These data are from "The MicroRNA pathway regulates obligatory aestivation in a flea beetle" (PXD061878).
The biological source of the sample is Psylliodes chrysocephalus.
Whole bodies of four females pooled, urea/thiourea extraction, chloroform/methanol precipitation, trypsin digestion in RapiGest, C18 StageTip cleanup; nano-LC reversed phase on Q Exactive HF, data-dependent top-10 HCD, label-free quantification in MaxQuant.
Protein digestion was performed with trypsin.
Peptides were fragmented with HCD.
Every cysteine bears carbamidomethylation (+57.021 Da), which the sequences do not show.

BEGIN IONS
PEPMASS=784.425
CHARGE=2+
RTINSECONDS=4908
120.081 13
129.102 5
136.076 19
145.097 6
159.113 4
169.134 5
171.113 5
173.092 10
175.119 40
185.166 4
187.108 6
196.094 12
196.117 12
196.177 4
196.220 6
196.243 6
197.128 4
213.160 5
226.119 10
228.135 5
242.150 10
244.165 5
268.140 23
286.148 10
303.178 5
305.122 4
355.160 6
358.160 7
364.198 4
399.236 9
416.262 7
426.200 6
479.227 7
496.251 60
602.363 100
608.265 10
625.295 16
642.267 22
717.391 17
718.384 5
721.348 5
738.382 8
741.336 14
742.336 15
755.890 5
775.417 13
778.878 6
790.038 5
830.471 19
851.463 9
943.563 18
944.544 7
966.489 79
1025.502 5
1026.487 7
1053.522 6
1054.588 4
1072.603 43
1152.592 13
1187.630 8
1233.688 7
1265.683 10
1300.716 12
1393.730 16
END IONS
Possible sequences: {"[Gln->pyro-Glu]-QRIDELIDSVLQR": 0.99}
Modifications: cyclisation to pyroglutamate on the N-terminus; Formula: C67H114N20O23; Matched intensity: 72%; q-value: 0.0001; Protein match: K Homology domain-containing protein (PSYICH_LOCUS3491, A0A9P0CEI0); Location: 388-400; Protein's organism: Psylliodes chrysocephalus; Neutral mass: 1566.835 Da
Matched peaks:
175.119 → y1
303.178 → y2
416.262 → y3
602.363 → y5
717.391 → y6
830.471 → y7
943.563 → y8
1072.603 → y9
1187.630 → y10
1300.716 → y11
268.140 → b2
496.251 → b4
625.295 → b5
738.382 → b6
851.463 → b7
966.489 → b8
1053.522 → b9
1152.592 → b10
1265.683 → b11
1393.730 → b12
286.148 → y2-NH3
399.236 → y3-NH3
1054.588 → y9-H2O
364.198 → b3-NH3
479.227 → b4-NH3
608.265 → b5-NH3
721.348 → b6-NH3
775.417 → precursor-H2O(2+)
159.113 → int(SV-CO)
185.166 → int(VL-CO)
187.108 → int(SV)
213.160 → int(VL)
242.150 → int(LQ)
358.160 → int(IDE)